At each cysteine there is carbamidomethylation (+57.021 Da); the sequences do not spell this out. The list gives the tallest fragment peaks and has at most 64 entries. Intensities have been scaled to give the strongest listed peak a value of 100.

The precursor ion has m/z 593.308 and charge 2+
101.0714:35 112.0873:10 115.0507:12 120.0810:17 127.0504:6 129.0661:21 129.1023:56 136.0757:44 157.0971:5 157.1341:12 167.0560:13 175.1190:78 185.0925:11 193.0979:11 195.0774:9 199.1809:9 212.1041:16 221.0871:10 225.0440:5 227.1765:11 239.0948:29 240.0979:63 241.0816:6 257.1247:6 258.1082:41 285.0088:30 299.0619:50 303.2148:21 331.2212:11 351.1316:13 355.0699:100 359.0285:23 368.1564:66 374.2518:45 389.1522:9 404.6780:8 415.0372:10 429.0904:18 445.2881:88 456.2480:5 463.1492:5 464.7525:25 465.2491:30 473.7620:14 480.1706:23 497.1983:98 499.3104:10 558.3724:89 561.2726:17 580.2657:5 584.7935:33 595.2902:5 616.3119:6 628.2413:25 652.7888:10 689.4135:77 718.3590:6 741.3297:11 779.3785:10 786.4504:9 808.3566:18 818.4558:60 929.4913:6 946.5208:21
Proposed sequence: [Gln->pyro-Glu]-QQQEMLAAKR
How sure: 99%
PTMs: cyclisation to pyroglutamate on the N-terminus; Molecular formula: C49H84N16O16S; Calculated monoisotopic mass: 1184.5972 Da; Intensity explained: 61%; Protein: Histone deacetylase 5 (HDAC5, Q9UQL6); Location: 128-137; Taxon: Homo sapiens; Neutral mass: 1184.601 Da
Fragment matches:
101.0714 → imm(Q)
112.0873 → imm(R-NH3)
175.1190 → y1
212.1041 → a2
240.0979 → b2
257.1247 → QQ internal
258.1082 → QE internal
303.2148 → y2
351.1316 → b3-NH3
368.1564 → b3
374.2518 → y3
389.1522 → QEM internal
445.2881 → y4
464.7525 → y8-H2O(2+)
465.2491 → y8-NH3(2+)
473.7620 → y8(2+)
480.1706 → b4-NH3
497.1983 → b4
558.3724 → y5
584.7935 → precursor-NH3(2+)
628.2413 → b5
689.4135 → y6
741.3297 → b6
818.4558 → y7
929.4913 → y8-NH3
946.5208 → y8

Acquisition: Organism(s): Homo sapiens. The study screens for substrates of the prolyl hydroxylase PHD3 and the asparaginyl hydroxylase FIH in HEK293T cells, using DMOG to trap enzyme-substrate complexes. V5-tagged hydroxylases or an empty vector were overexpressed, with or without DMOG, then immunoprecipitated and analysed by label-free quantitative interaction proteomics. Peptides were generated by digestion with trypsin. The spectra were recorded with HCD fragmentation.